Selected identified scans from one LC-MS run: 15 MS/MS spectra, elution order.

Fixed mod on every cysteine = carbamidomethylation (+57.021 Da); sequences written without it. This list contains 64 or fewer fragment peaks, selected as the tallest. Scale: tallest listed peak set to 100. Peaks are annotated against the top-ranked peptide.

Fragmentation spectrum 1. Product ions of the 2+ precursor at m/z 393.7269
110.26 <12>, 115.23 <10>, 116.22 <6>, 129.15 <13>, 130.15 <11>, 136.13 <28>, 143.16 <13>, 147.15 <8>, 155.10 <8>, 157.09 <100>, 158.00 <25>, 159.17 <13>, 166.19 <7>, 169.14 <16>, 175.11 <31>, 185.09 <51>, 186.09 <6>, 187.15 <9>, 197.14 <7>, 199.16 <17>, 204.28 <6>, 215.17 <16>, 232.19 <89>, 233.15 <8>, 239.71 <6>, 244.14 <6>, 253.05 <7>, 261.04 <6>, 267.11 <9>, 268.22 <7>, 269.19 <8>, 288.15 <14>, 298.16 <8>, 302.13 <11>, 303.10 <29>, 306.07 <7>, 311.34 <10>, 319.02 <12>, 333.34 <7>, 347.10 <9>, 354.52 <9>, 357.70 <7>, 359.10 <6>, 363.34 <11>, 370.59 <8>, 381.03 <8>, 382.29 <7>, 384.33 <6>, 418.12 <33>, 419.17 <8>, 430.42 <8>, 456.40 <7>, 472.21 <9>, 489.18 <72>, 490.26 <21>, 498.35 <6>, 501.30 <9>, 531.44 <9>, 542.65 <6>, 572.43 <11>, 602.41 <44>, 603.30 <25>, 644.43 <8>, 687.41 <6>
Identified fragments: 175.11 is y1 +R; 232.19 is y2 +G; 347.10 is y3 +D; 418.12 is y4 +A; 489.18 is y5 +A; 602.41 is y6 +I; 185.09 is b2 +AL; 298.16 is b3 +I; 215.17 is y2-17; 472.21 is y5-17; 157.09 is a2 or y1-18; 419.17 is y4 isotope; 490.26 is y5 isotope
Proposed peptides:
- ALIAADGR, probable, 95%
Elemental formula: C33H59N11O11; Monoisotopic mass: 785.4396 Da; Precursor neutral mass: 785.439 Da

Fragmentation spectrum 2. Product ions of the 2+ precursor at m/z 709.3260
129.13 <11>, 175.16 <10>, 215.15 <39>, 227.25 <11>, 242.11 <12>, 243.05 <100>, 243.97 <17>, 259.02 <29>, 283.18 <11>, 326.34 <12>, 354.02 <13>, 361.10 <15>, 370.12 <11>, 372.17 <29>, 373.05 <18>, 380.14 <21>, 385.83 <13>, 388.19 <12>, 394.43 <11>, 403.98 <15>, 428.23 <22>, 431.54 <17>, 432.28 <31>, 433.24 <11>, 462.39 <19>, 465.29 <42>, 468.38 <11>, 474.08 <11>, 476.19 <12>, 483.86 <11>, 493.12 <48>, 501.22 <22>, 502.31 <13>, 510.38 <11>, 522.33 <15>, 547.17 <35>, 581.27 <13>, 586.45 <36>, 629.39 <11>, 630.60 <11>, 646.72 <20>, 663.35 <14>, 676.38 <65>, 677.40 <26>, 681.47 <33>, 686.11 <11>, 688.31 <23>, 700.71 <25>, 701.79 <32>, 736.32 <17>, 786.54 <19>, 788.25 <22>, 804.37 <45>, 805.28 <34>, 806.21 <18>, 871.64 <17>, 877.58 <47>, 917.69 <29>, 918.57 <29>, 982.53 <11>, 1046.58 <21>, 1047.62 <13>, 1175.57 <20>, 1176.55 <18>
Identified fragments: 175.16 is y1 +R; 361.10 is y3 +GE; 432.28 is y4 +A; 547.17 is y5 +D; 676.38 is y6 +E; 804.37 is y7 +Q; 917.69 is y8 +I; 1046.58 is y9 +E; 1175.57 is y10 +E; 243.05 is b2 +LE; 372.17 is b3 +E; 501.22 is b4 +E; 215.15 is a2; 433.24 is y4 isotope; 677.40 is y6 isotope; 1047.62 is y9 isotope; 1176.55 is y10 isotope
Proposed peptides:
- LEEEIQEDAGER, confident, 99%
Elemental formula: C57H92N16O26; Monoisotopic mass: 1416.6369 Da; Precursor neutral mass: 1416.637 Da

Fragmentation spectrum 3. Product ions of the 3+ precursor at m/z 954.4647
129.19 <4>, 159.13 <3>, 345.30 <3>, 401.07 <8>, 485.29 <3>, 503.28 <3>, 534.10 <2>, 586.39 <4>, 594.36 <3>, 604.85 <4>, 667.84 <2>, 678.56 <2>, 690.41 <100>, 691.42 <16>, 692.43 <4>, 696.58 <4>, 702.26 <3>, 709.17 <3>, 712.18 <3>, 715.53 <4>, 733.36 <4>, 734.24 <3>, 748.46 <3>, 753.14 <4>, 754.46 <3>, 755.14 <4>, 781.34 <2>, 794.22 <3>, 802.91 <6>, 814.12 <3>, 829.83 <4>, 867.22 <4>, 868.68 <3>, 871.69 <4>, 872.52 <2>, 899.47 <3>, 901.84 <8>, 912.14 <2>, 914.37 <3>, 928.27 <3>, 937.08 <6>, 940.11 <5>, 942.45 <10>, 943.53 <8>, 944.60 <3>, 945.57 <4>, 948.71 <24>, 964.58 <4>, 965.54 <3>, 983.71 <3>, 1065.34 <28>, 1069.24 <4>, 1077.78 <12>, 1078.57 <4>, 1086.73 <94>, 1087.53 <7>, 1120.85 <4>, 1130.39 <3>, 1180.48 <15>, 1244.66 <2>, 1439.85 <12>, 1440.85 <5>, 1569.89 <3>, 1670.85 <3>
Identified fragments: 690.41 is y6; 696.58 is y12^2; 867.22 is y15^2 +EPD; 1065.34 is y19^2; 1180.48 is y21^2 +TE; 901.84 is y24^3 +TDK; 159.13 is b2 +GT; 503.28 is b5 +TDK; 733.36 is b7 +TE; 678.56 is b13^2; 814.12 is b15^2 +DR; 871.69 is b16^2 +D; 1086.73 is b20^2; 485.29 is b5-18; 586.39 is b6-18; 899.47 is b9-18; 1077.78 is b20-18^2; 948.71 is precursor-18^3; 691.42 is y6 isotope; 734.24 is b7 isotope
Proposed peptides:
- GTTDKTEPSLVEPDRDTLTDPPTGYR, probable, 90%
Elemental formula: C121H193N33O47; Monoisotopic mass: 2860.3727 Da; Precursor neutral mass: 2860.372 Da

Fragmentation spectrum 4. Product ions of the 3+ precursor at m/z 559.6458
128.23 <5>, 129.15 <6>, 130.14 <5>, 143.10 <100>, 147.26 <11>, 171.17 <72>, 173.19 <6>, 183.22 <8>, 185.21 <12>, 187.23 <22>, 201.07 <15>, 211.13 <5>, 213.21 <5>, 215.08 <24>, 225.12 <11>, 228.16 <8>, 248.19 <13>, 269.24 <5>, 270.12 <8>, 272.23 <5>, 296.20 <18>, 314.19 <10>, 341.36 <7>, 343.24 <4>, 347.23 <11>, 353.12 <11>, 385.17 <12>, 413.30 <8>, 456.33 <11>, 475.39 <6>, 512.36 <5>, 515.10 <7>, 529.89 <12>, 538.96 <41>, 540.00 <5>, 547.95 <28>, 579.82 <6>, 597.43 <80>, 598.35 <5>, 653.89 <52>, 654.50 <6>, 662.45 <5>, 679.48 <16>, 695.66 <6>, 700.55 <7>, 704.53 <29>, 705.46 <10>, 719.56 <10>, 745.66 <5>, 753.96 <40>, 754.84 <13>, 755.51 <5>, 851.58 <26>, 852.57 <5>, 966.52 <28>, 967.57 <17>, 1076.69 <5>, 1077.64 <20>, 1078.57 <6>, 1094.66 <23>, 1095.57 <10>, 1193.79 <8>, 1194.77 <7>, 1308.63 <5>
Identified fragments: 147.26 is y1 +K; 248.19 is y2 +T; 347.23 is y3 +V; 475.39 is y4 +K; 679.48 is y6 +GF; 851.58 is y8 +GD; 966.52 is y9 +D; 1094.66 is y10 +Q; 547.95 is y10^2; 1193.79 is y11 +V; 597.43 is y11^2; 653.89 is y12^2 +L; 704.53 is y13^2 +T; 753.96 is y14^2 +V; 171.17 is b2 +AV; 270.12 is b3 +V; 129.15 is y1-18; 662.45 is y6-17; 1076.69 is y10-18; 538.96 is y10-18^2; 143.10 is a2; 343.24 is a4; 456.33 is a5; 852.57 is y8 isotope; 967.57 is y9 isotope; 1095.57 is y10 isotope; 1194.77 is y11 isotope
Proposed peptides:
- AVVTLVQDGDGFKVTK, confident, 99%
Elemental formula: C75H125N19O24; Monoisotopic mass: 1675.9145 Da; Precursor neutral mass: 1675.916 Da

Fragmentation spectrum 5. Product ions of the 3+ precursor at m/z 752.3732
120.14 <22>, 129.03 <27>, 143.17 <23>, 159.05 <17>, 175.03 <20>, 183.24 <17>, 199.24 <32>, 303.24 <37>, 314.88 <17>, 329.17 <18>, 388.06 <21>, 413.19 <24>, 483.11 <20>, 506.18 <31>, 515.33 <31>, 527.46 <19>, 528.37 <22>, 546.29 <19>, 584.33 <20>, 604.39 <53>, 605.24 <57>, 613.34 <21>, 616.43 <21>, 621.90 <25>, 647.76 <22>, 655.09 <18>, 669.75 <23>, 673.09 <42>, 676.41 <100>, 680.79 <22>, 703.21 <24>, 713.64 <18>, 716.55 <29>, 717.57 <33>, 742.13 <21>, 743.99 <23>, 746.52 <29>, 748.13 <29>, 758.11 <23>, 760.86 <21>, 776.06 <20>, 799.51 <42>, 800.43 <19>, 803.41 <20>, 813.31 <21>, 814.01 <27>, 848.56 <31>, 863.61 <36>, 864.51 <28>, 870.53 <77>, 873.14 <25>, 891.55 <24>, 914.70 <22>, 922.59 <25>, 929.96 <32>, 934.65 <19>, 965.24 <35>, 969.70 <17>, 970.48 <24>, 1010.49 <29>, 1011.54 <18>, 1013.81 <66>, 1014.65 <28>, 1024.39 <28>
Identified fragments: 303.24 is y3 +AGR; 515.33 is y5 +PD; 799.51 is y8 +GLN; 870.53 is y9 +A; 969.70 is y10 +V; 743.99 is y16^2; 814.01 is b18^2; 143.17 is a2; 746.52 is precursor-18^3; 800.43 is y8 isotope
Proposed peptides:
- VATAEPISGGMASNVAGLNPDAGR, probable, 90%
Elemental formula: C93H155N29O34S; Monoisotopic mass: 2254.1012 Da; Precursor neutral mass: 2254.098 Da

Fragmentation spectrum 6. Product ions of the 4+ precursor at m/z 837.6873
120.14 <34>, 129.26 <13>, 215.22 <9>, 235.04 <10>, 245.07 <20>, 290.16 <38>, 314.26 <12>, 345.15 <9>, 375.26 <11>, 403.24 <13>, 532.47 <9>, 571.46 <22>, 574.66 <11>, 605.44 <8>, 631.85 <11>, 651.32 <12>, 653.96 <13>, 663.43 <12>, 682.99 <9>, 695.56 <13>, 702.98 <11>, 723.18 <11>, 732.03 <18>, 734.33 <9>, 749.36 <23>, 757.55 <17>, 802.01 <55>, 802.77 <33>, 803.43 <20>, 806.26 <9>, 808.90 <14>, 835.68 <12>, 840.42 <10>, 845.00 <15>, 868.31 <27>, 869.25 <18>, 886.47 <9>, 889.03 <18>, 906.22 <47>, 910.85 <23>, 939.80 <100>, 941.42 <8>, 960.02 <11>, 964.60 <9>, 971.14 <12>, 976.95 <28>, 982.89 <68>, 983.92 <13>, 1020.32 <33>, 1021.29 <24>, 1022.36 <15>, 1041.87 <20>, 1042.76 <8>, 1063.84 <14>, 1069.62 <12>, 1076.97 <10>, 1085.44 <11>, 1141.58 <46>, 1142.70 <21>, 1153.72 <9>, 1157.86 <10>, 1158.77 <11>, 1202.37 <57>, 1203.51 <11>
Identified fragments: 1141.58 is y11; 571.46 is y11^2; 1085.44 is y21^2; 1153.72 is y22^2 +H; 1202.37 is y23^2 +P; 802.01 is y23^3; 868.31 is y25^3 +AQ; 906.22 is y26^3 +L; 939.80 is y27^3 +T; 982.89 is y28^3 +E; 1020.32 is y29^3 +L; 290.16 is b3 +AAF; 403.24 is b4 +L; 532.47 is b5 +E; 682.99 is b13^2; 375.26 is y3-18 or a4; 120.14 is imm. F; 1142.70 is y11 isotope
Proposed peptides:
- AAFLETLAQPHQGPTVAVTHHPPSPLAADAFR, probable, 90%
Elemental formula: C152H231N43O43; Monoisotopic mass: 3346.7211 Da; Precursor neutral mass: 3346.720 Da

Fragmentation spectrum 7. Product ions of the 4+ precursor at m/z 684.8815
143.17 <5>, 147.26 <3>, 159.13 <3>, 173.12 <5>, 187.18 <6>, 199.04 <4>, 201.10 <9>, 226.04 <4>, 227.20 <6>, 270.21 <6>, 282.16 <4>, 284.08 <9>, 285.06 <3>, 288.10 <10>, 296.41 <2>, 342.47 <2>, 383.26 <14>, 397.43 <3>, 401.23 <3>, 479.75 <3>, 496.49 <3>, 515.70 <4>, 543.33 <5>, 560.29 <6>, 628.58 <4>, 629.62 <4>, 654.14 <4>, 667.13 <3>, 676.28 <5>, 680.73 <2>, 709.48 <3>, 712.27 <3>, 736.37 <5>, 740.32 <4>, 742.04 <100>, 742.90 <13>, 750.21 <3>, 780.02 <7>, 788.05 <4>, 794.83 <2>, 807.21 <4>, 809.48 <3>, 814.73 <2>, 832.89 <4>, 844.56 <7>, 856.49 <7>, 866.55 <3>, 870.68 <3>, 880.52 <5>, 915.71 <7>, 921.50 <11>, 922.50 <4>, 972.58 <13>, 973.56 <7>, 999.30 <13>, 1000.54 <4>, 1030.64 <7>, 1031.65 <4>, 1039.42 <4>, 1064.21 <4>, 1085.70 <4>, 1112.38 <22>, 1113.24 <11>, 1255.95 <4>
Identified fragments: 147.26 is y1 +K; 1030.64 is y9; 870.68 is y16^2; 921.50 is y17^2 +T; 999.30 is y19^2 +GV; 1112.38 is y21^2 +PE; 201.10 is b2 +IS; 401.23 is b4 +VT; 740.32 is b7 +IPE; 282.16 is b3-18; 383.26 is b4-18; 173.12 is a2; 159.13 is imm. W; 1031.65 is y9 isotope
Proposed peptides:
- ISVTIPEGVTGAKPMPKPGWTIETVK, probable, 90%
Elemental formula: C125H206N30O36S; Monoisotopic mass: 2735.4932 Da; Precursor neutral mass: 2735.497 Da

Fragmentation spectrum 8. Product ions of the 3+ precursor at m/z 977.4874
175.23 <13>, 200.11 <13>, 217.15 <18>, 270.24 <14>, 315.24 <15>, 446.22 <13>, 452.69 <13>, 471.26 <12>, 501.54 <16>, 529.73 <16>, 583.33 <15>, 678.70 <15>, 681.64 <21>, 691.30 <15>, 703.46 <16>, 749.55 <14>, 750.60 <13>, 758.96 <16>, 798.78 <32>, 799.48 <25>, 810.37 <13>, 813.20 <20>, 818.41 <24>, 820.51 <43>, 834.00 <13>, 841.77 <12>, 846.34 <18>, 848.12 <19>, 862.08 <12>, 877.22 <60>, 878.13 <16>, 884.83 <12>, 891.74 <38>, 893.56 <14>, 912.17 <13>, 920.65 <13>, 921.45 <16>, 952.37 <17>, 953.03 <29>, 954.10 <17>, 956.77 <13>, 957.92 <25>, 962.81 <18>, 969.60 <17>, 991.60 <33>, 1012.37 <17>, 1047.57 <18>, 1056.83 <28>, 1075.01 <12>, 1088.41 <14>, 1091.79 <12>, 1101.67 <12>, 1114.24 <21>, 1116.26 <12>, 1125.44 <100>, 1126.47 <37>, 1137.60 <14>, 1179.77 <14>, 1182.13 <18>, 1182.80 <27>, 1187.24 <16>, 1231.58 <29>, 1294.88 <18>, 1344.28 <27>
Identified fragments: 175.23 is y1 +R; 749.55 is y7; 820.51 is y8 +A; 891.74 is y9 +A; 446.22 is y9^2; 1179.77 is y23^2; 841.77 is b15^2; 877.22 is b16^2 +A; 920.65 is b17^2 +S; 1231.58 is y13-18; 217.15 is a2; 1091.79 is b21^2 or y11
Proposed peptides:
- MIVTQITHHDLDGYGASTVAAAFADVAR, probable, 90%
Elemental formula: C128H200N36O41S; Monoisotopic mass: 2929.4392 Da; Precursor neutral mass: 2929.440 Da

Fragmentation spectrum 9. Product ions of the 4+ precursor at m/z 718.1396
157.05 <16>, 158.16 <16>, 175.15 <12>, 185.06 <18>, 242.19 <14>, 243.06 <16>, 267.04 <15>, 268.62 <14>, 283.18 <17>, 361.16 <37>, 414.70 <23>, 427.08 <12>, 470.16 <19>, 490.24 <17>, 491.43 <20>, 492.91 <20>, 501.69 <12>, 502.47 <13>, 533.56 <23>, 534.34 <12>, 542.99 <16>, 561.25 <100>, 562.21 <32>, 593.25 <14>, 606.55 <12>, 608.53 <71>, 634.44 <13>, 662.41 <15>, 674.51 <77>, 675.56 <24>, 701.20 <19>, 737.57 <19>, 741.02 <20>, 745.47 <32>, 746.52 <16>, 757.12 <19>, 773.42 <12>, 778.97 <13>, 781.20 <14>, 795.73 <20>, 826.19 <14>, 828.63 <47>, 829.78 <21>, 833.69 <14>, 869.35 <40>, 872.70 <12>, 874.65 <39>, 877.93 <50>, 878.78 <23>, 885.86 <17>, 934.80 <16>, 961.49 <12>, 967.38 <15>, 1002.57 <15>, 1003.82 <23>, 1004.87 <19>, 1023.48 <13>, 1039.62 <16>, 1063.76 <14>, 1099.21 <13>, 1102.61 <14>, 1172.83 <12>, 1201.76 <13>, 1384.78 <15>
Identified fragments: 175.15 is y1 +R; 361.16 is y3 +GE; 490.24 is y4 +E; 561.25 is y5 +A; 674.51 is y6 +I; 745.47 is y7 +A; 874.65 is y8 +E; 1002.57 is y9 +Q; 185.06 is b2 +AI; 1102.61 is b10; 1201.76 is b11 +V; 828.63 is b15^2; 877.93 is b16^2 +V; 934.80 is b17^2 +L; 562.21 is y5 isotope; 675.56 is y6 isotope; 746.52 is y7 isotope
Proposed peptides:
- AIEGIVKDYLVKNPDVLQEAIAEGER, confident, 99%
Elemental formula: C127H209N33O42; Monoisotopic mass: 2868.5233 Da; Precursor neutral mass: 2868.529 Da

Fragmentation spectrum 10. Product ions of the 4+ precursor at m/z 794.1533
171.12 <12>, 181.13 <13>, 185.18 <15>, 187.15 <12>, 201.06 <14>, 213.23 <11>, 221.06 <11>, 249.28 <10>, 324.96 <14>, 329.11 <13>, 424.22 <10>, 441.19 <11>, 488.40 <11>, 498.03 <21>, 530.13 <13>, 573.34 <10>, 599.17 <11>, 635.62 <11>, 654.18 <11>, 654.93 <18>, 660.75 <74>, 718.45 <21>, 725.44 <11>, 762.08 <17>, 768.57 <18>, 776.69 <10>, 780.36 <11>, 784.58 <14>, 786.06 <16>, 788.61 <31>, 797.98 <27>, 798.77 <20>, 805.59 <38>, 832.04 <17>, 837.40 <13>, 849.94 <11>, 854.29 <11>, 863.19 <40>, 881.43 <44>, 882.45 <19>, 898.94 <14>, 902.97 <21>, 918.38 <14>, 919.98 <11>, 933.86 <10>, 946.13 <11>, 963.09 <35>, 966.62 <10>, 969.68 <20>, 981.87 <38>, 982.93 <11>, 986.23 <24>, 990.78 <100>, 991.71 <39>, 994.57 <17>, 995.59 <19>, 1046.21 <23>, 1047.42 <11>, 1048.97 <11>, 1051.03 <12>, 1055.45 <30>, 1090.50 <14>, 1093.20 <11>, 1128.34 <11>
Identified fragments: 654.18 is y5; 805.59 is y14^2; 863.19 is y15^2 +D; 898.94 is y16^2 +A; 990.78 is y18^2 +PS; 660.75 is y18^3; 1055.45 is y19^2 +E; 1090.50 is y20^2 +A; 946.13 is y27^3; 881.43 is b9; 994.57 is b10 +I; 725.44 is b15^2; 780.36 is y7-18; 882.45 is b9 isotope
Proposed peptides:
- LPQVGEADAIAEPSADLRVPFAQSGTFVCK, probable, 90%
Elemental formula: C140H221N37O45S; Monoisotopic mass: 3172.5863 Da; Precursor neutral mass: 3172.584 Da

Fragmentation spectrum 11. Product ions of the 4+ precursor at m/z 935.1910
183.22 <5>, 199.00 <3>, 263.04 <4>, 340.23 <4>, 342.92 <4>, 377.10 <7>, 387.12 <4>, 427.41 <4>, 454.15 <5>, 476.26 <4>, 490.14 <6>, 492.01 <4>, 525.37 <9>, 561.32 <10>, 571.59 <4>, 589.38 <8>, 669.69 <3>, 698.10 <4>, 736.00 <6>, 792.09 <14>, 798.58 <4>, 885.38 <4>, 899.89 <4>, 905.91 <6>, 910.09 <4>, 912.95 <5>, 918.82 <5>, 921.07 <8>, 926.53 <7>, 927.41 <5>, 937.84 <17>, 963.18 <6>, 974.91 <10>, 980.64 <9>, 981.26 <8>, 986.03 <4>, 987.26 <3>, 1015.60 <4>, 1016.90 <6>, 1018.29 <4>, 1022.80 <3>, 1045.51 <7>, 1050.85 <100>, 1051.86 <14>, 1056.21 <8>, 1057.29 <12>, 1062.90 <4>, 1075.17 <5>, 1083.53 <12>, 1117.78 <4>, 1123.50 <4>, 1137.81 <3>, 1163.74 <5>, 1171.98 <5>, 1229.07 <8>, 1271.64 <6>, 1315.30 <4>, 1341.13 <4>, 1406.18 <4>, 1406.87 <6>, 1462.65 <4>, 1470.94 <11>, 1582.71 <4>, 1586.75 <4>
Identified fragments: 1123.50 is y9; 1582.71 is y13; 792.09 is y13^2; 963.18 is y16^2 +DKV; 1056.21 is y17^2 +W; 1271.64 is y21^2; 937.84 is y25^3; 980.64 is y26^3 +E; 1050.85 is y28^3 +PI; 1083.53 is y29^3 +V; 490.14 is b4; 589.38 is b5 +V; 561.32 is a5; 974.91 is y26-17^3 or y26-18^3
Proposed peptides:
- LNDM(+15.99)VPIEGGPGSSAWWDKVPSKFDNWGEAEFR, probable, 90%
Elemental formula: C169H241N43O52S; Monoisotopic mass: 3736.7256 Da; Precursor neutral mass: 3736.735 Da

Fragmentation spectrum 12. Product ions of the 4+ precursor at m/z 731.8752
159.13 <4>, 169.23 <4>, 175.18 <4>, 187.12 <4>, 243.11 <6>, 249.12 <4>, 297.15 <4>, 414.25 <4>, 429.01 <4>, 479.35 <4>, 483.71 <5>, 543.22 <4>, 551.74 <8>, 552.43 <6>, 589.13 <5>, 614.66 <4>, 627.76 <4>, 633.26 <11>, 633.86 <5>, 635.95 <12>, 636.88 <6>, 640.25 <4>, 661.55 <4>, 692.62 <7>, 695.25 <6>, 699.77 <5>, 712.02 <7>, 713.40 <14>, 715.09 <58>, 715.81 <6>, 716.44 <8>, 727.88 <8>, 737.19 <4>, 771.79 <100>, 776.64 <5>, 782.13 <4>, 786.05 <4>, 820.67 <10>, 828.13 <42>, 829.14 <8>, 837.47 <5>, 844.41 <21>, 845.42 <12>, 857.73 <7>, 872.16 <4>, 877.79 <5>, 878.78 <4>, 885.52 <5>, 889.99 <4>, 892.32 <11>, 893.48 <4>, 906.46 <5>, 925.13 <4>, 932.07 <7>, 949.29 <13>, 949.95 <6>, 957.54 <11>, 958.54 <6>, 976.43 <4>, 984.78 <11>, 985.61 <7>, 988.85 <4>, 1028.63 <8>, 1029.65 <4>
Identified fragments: 175.18 is y1 +R; 715.09 is y11^2; 771.79 is y12^2 +I; 828.13 is y13^2 +L; 892.32 is y14^2 +Q; 949.29 is y15^2 +N; 984.78 is y16^2 +A; 414.25 is b3 +HEF; 713.40 is b6 +LGE; 844.41 is b7 +M; 957.54 is b8 +I; 1028.63 is b9 +A; 635.95 is b11^2 +NQ; 692.62 is b12^2 +L; 249.12 is b2-18; 633.26 is y15^3 or y10^2; 845.42 is b7 isotope; 958.54 is b8 isotope; 1029.65 is b9 isotope
Proposed peptides:
- HEFLGEMIANQLIYYPTVTREPFR, confident, 99%
Elemental formula: C135H202N34O37S; Monoisotopic mass: 2923.4691 Da; Precursor neutral mass: 2923.472 Da

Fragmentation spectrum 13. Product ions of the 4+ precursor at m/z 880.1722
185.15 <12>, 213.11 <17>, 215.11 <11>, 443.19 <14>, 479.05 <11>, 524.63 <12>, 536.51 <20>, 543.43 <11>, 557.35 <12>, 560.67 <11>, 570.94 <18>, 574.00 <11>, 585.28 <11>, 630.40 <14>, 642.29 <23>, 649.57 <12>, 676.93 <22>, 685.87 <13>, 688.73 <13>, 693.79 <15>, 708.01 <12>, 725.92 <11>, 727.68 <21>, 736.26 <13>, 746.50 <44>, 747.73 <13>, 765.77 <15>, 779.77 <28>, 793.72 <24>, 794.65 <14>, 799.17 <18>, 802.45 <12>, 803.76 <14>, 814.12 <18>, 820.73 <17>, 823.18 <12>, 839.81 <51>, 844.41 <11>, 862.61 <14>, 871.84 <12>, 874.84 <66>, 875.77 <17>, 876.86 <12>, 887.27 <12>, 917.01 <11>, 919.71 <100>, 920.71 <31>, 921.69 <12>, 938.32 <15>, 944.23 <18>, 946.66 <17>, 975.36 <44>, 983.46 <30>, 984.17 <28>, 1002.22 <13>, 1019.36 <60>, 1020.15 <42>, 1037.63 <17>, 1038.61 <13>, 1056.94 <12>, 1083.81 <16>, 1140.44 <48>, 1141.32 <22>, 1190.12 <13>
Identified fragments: 746.50 is y13^2; 839.81 is y15^2 +AD; 919.71 is y16^2 +C; 983.46 is y17^2 +Q; 1019.36 is y18^2 +A; 1083.81 is y19^2 +E; 793.72 is y21^3 +VL; 185.15 is b2 +LA; 443.19 is y3-17; 642.29 is y5-18; 1140.44 is b11 or y20^2
Proposed peptides:
- LAPSVTWANEAVLEAQCADGEWSAATETVERR, probable, 90%
Elemental formula: C150H233N43O53S; Monoisotopic mass: 3516.6580 Da; Precursor neutral mass: 3516.660 Da

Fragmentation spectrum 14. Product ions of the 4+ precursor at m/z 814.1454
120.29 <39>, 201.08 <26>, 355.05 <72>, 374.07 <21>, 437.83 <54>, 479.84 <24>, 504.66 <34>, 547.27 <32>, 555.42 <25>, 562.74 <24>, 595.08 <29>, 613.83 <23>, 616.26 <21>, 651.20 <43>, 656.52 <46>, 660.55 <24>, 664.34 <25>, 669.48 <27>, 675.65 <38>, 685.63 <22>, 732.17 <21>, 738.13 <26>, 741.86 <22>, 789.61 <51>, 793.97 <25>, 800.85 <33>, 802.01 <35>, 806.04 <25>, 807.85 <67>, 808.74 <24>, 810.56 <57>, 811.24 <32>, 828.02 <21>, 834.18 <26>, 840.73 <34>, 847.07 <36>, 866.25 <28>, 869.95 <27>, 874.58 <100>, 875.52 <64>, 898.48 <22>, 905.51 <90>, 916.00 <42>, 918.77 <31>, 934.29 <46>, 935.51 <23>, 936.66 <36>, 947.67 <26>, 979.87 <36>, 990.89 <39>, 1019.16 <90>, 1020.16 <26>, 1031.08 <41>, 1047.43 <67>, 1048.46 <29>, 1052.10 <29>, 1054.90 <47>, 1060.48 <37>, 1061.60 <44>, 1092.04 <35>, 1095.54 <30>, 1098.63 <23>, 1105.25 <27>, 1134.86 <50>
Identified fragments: 664.34 is y5; 874.58 is y7 +PL; 1134.86 is y9 +FL; 840.73 is y13^2; 1019.16 is y16^2 +DIE; 1054.90 is y17^2 +A; 656.52 is b6; 934.29 is b8 +YD; 1047.43 is b9 +L; 866.25 is b15^2; 947.67 is b16^2 +Y; 1060.48 is b18^2 +PE; 120.29 is imm. F; 875.52 is y7 isotope; 1048.46 is b9 isotope
Proposed peptides:
- HSATQMYDLVADIERYPEFLPLCESLR, probable, 90%
Elemental formula: C144H221N37O45S2; Monoisotopic mass: 3252.5584 Da; Precursor neutral mass: 3252.552 Da

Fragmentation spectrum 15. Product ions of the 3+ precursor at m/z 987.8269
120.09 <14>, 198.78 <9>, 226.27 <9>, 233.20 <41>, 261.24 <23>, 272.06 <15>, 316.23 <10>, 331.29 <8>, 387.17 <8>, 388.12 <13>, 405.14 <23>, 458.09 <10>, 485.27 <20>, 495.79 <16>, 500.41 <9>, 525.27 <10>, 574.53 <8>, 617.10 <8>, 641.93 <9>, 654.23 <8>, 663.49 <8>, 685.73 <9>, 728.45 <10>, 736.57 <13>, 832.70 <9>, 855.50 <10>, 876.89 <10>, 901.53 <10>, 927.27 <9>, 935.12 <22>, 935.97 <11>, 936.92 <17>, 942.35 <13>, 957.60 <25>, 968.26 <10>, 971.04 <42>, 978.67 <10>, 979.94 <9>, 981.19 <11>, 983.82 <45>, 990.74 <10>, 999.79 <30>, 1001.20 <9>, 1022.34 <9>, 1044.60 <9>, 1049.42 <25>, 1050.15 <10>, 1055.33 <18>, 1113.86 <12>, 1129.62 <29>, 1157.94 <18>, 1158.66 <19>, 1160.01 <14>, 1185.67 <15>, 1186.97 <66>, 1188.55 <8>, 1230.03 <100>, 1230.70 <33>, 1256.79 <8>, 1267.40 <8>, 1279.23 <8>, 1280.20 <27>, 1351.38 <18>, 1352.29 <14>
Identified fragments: 272.06 is y2 +PR; 485.27 is y4 +GR; 935.12 is y17^2; 999.79 is y18^2 +E; 1049.42 is y19^2 +V; 1157.94 is y21^2 +GC; 1279.23 is y24^2 +VSG; 1351.38 is y26^2 +GS; 261.24 is b2 +FL; 405.14 is b4 +GS; 1267.40 is b25^2; 387.17 is b4-18; 233.20 is a2; 1230.03 is y23^2 or b24-18^2; 120.09 is imm. F
Proposed peptides:
- FLGSVSGGCVEGEVITEALDVIEDGRPR, probable, 90%
Elemental formula: C126H205N35O45S; Monoisotopic mass: 2960.4550 Da; Precursor neutral mass: 2960.459 Da

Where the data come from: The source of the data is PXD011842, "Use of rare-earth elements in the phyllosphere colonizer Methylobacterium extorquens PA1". The biological source of the sample is Methylorubrum extorquens PA1. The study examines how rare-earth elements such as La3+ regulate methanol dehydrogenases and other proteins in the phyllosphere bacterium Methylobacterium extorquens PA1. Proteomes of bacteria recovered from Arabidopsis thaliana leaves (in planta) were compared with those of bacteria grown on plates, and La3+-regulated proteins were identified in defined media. Conditions of this sample: strain: PA1; material: bacterial cells. Protease for the digest: trypsin. Acquisition details: instrument Orbitrap Fusion, fragmentation HCD. Expect fragment mass errors of up to 0.5 m/z.